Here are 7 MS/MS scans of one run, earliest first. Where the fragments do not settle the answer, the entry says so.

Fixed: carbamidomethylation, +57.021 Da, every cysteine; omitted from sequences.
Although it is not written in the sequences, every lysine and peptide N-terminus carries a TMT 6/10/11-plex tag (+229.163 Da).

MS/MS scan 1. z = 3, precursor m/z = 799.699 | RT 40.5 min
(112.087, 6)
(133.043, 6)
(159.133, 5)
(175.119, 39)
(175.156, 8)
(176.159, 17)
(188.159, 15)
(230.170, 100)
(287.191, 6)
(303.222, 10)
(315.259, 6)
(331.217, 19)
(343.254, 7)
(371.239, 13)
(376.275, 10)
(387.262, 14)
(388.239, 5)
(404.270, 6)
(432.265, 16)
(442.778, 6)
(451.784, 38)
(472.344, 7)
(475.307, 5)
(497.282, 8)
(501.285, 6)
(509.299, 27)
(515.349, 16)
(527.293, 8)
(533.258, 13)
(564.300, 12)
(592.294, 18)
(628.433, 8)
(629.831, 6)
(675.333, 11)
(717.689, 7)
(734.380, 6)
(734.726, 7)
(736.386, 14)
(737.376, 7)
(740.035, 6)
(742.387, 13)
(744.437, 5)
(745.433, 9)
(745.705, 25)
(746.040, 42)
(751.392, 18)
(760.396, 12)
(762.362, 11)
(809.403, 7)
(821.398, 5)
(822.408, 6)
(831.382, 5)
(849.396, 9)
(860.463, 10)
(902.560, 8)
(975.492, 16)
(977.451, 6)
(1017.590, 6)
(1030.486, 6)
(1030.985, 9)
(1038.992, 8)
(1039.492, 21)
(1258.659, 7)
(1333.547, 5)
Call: TTCM(ox)SSQGS(ph)DDEQIKR - strong or TTCM(ox)SS(ph)QGSDDEQIKR - very weak
Same sequence; the site is what is uncertain.
Molecular formula: C86[13C]8H160N25[15N]2O39PS2; Residues whose order the peaks leave open: M4-D10, Q13-K15
Fragment matches (top candidate): 112.087 = imm(R-NH3); 133.043 = imm(C(cam)); 175.119 = y1; 230.170 = cleaved tag; 303.222 = a1; 331.217 = b1; 387.262 = y4²⁺; 404.270 = a2; 432.265 = b2; 442.778 = y5-H2O²⁺; 451.784 = y5²⁺; 509.299 = y6²⁺; 515.349 = y2-NH3; 564.300 = a3; 592.294 = b3; 628.433 = y3-NH3; 629.831 = y9-H3PO4²⁺; 675.333 = b4-CH4SO; 737.376 = y11-H3PO4²⁺; 762.362 = b5-CH4SO; 849.396 = b6-CH4SO; 902.560 = y5; 977.451 = b7-CH4SO; 1017.590 = y6; 1258.659 = y9-H3PO4

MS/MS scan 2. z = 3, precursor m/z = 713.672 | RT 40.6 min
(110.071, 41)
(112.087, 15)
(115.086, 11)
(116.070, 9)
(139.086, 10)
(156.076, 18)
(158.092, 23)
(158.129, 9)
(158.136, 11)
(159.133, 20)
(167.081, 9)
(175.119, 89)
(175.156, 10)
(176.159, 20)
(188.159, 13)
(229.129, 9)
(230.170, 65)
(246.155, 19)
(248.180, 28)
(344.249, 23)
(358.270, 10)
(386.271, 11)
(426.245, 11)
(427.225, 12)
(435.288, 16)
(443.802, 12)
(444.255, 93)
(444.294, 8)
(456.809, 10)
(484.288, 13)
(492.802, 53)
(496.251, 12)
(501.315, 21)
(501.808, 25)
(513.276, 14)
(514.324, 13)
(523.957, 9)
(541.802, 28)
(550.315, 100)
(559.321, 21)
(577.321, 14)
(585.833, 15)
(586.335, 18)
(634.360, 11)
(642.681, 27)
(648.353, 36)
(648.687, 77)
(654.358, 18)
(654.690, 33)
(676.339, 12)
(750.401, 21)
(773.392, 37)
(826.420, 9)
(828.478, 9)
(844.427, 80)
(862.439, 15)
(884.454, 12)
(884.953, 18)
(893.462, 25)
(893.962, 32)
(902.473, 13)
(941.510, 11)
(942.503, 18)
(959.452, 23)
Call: RKGS(ph)DDAPYS(ph)PTAR - very strong
Molecular formula: C79[13C]8H143N23[15N]2O33P2; Residues whose order the peaks leave open: K2-S10, P11-T12
Fragment matches: 112.087 = imm(R-NH3); 158.092 = y1-NH3; 175.119 = y1; 229.129 = y2-NH3; 230.170 = cleaved tag; 246.155 = y2; 386.271 = b1; 426.245 = y4-H2O; 427.225 = y4-NH3; 435.288 = b4-H3PO4²⁺; 444.255 = y4; 492.802 = b5-H3PO4²⁺; 513.276 = y5-H3PO4; 550.315 = b6-H3PO4²⁺; 585.833 = b7-H3PO4²⁺; 586.335 = b7-H3PO4²⁺ M+1; 634.360 = b8-H3PO4²⁺; 676.339 = y6-H3PO4; 773.392 = y7-H3PO4; 844.427 = y8-H3PO4; 959.452 = y9-H3PO4

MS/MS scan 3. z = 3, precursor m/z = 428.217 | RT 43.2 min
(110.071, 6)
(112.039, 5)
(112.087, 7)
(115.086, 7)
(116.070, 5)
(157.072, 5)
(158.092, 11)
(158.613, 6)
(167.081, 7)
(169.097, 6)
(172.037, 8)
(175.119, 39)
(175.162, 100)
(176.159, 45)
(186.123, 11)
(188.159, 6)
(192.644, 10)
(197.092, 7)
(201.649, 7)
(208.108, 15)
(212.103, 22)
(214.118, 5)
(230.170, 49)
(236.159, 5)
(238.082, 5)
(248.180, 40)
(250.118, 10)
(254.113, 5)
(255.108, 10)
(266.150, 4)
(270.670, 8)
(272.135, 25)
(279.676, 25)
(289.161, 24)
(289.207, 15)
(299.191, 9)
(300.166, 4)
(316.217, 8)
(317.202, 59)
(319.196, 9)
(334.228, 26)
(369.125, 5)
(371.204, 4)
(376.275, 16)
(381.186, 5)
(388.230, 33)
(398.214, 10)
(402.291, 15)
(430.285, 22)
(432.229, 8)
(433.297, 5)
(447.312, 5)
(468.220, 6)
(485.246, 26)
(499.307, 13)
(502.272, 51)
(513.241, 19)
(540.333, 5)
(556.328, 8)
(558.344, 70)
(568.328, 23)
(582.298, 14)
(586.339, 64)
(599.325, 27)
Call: SIS(ph)SPNVNR - weak or SISS(ph)PNVNR - weak
Same sequence; the site is what is uncertain.
Fragment matches (top candidate): 112.087 = imm(R-NH3); 158.092 = y1-NH3; 175.119 = y1; 230.170 = cleaved tag; 272.135 = y2-NH3; 289.161 = y2; 289.207 = a1; 300.166 = y5²⁺; 317.202 = b1; 371.204 = y3-NH3; 388.230 = y3; 402.291 = a2; 430.285 = b2; 485.246 = y4-NH3; 499.307 = b3-H3PO4; 502.272 = y4; 582.298 = y5-NH3; 586.339 = b4-H3PO4; 599.325 = y5

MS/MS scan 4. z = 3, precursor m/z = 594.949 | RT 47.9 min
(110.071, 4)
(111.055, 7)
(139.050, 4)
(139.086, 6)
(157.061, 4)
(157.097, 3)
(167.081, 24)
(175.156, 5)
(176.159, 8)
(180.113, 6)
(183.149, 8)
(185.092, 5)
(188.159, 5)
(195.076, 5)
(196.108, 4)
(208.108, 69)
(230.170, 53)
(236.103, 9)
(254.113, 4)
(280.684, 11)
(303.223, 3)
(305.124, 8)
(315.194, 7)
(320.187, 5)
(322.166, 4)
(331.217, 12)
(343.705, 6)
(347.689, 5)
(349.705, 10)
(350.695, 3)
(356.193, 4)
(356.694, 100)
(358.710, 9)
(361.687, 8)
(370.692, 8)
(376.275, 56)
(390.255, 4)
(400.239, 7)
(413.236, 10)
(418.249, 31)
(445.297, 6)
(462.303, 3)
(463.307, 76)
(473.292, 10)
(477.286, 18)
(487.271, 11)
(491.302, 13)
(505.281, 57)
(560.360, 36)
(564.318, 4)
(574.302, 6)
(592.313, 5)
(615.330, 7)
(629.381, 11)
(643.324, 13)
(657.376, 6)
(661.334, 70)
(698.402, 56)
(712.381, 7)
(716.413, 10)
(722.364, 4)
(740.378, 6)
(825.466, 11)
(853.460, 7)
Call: TSSSS(ph)PLSS(ph)PSK - strong
Molecular formula: C63[13C]8H123N15[15N]2O31P2; Residues whose order the peaks leave open: S5-S9
Fragment matches: 157.097 = int. PS-CO; 167.081 = int. PS-H2O; 185.092 = int. PS; 230.170 = cleaved tag; 280.684 = y3²⁺; 303.223 = a1; 315.194 = y4-H3PO4²⁺; 331.217 = b1; 358.710 = y5-H3PO4²⁺; 376.275 = y1; 390.255 = a2; 400.239 = b2-H2O; 418.249 = b2; 445.297 = y2-H2O; 463.307 = y2; 477.286 = a3; 487.271 = b3-H2O; 505.281 = b3; 560.360 = y3; 564.318 = a4; 574.302 = b4-H2O; 592.313 = b4; 629.381 = y4-H3PO4; 661.334 = b5-H3PO4; 716.413 = y5-H3PO4

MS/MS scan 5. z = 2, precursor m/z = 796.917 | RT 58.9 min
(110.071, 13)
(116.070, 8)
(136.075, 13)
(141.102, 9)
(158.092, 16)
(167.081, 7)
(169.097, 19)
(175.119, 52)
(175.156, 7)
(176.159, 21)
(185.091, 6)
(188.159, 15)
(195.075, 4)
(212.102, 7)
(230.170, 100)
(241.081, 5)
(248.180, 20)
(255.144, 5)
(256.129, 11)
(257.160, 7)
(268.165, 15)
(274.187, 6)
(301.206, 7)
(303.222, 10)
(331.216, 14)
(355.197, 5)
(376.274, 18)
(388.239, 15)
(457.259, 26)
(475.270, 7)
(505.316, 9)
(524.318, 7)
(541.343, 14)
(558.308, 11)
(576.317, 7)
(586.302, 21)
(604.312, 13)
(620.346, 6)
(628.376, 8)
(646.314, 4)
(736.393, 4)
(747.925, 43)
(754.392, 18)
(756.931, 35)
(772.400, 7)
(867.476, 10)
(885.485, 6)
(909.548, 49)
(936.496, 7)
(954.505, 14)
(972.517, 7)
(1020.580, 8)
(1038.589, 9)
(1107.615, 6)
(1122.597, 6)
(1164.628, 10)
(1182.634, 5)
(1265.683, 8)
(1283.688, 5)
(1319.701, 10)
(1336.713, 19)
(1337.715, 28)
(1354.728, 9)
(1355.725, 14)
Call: TGS(ph)EPALSPAVVR - strong or TGSEPALS(ph)PAVVR - very weak
Same sequence; the site is what is uncertain.
Molecular formula: C63[13C]4H115N17[15N]O24P; Residues whose order the peaks leave open: P5-L7, P9-V11
Fragment matches (top candidate): 141.102 = int. PA-CO; 158.092 = y1-NH3; 167.081 = int. SP-H2O; 169.097 = int. PA; 175.119 = y1; 185.091 = int. SP; 230.170 = cleaved tag; 256.129 = int. SPA; 257.160 = y2-NH3; 268.165 = int. PAV; 274.187 = y2; 303.222 = a1; 331.216 = b1; 355.197 = int. SPAV; 388.239 = b2; 457.259 = b3-H3PO4; 524.318 = y5-NH3; 541.343 = y5; 586.302 = b4-H3PO4; 628.376 = y6; 747.925 = precursor-H3PO4²⁺; 754.392 = b6-H3PO4; 867.476 = b7-H3PO4; 909.548 = y9; 954.505 = b8-H3PO4; 1020.580 = y10-H2O; 1038.589 = y10; 1107.615 = y11-H3PO4; 1122.597 = b10-H3PO4; 1164.628 = y12-H3PO4

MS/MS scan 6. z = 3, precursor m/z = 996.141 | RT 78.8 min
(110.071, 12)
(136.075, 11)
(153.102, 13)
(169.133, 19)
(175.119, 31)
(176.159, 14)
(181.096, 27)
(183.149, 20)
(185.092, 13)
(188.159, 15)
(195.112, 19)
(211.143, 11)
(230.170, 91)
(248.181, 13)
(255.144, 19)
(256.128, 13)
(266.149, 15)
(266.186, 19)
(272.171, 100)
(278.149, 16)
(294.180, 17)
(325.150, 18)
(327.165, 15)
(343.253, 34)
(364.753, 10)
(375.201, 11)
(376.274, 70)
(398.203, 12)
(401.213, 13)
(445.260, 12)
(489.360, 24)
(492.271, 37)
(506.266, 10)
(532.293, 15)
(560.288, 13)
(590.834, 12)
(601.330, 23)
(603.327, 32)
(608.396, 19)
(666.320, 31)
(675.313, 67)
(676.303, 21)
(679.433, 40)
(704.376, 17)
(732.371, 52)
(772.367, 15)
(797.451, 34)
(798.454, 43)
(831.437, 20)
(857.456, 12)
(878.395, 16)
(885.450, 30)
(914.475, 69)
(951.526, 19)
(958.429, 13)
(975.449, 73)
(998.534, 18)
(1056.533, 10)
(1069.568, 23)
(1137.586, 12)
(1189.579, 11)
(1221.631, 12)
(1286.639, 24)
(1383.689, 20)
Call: TNSAEVT(ph)PPVLSVM(ox)GEAT(ph)PVSIEPR - very strong
Molecular formula: C119[13C]4H207N30[15N]O48P2S; Residues whose order the peaks leave open: T1-N2, T7-T18, P19-V20, S21-I22
Fragment matches: 175.119 = y1; 230.170 = cleaved tag; 255.144 = y2-NH3; 272.171 = y2; 294.180 = int. PPV; 401.213 = y3; 445.260 = b2; 532.293 = b3; 601.330 = y5; 603.327 = b4; 704.376 = a5; 732.371 = b5; 797.451 = y7; 831.437 = b6; 914.475 = b7-H3PO4; 951.526 = y9-H3PO4; 1137.586 = y11-H3PO4; 1383.689 = y13-H3PO4

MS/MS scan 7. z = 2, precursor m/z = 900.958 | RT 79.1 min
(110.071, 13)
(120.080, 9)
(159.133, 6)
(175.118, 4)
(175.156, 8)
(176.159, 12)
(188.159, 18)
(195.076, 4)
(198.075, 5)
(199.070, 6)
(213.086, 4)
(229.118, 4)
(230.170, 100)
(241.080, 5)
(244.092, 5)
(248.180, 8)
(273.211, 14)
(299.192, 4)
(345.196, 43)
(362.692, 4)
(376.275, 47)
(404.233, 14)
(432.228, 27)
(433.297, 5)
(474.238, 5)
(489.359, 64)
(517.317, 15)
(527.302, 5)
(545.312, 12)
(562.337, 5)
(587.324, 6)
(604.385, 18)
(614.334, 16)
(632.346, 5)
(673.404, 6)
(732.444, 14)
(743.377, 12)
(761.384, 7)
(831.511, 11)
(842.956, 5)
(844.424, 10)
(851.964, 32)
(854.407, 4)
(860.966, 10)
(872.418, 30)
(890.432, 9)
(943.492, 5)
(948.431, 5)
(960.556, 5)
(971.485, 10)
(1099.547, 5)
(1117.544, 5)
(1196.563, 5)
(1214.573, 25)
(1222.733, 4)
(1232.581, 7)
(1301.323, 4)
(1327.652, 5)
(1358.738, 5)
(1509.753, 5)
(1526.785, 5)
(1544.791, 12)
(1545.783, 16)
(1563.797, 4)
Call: DSLS(ph)EEVQDLK - very strong
Molecular formula: C68[13C]8H128N15[15N]2O30P; Residues whose order the peaks leave open: S4-E5
Fragment matches: 229.118 = int. EV; 230.170 = cleaved tag; 244.092 = int. QD; 345.196 = b1; 376.275 = y1; 404.233 = a2; 432.228 = b2; 489.359 = y2; 517.317 = a3; 527.302 = b3-H2O; 545.312 = b3; 604.385 = y3; 614.334 = b4-H3PO4; 732.444 = y4; 743.377 = b5-H3PO4; 831.511 = y5; 851.964 = precursor-H3PO4²⁺; 872.418 = b6-H3PO4; 960.556 = y6; 971.485 = b7-H3PO4; 1099.547 = b8-H3PO4; 1214.573 = b9-H3PO4; 1327.652 = b10-H3PO4; 1358.738 = y10-H3PO4

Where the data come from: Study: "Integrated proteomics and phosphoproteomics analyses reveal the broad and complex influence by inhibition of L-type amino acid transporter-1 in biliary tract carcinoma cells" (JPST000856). Origin (species): Homo sapiens. Sample conditions: strain: KKU-100; material: biliary tract cancer cells; extract: IMAC phosphopeptide enrichment. The proteins were cleaved with trypsin. Instrument | Q Exactive.